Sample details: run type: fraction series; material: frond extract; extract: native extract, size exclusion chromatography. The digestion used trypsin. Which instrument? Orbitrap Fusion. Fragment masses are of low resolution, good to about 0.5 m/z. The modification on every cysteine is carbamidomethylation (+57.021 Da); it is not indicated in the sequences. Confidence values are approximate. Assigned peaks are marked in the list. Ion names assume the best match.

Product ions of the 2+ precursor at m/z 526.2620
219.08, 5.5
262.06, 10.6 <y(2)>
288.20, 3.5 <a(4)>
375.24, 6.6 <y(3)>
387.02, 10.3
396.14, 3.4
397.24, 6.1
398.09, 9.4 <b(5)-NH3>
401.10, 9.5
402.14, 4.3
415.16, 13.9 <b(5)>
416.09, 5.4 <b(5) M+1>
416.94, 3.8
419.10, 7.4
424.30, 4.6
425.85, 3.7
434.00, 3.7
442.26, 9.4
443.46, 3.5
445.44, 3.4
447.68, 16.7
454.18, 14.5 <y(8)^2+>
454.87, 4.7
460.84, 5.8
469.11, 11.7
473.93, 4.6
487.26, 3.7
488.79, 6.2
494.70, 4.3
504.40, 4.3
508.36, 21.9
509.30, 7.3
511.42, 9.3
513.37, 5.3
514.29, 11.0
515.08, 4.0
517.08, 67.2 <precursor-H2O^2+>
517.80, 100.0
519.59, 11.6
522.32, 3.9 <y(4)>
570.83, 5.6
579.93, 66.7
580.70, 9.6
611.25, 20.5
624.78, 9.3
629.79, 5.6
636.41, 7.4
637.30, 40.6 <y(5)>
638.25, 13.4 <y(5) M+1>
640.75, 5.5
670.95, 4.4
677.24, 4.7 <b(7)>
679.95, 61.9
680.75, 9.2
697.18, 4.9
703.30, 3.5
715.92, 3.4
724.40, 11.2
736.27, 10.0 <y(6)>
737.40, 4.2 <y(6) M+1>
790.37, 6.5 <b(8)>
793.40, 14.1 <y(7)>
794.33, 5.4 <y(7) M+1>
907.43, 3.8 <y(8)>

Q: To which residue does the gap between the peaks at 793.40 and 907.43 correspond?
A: The spacing comes out at 114.03. That corresponds to asparagine (N), residue mass 114.04.

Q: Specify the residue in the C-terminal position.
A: R, arginine.

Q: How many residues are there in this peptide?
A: 10 residues in total.

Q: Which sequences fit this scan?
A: GSNGVDFISR
Confidence: high

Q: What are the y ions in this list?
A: y2, y3, y4, y5, y6, y7 and y8.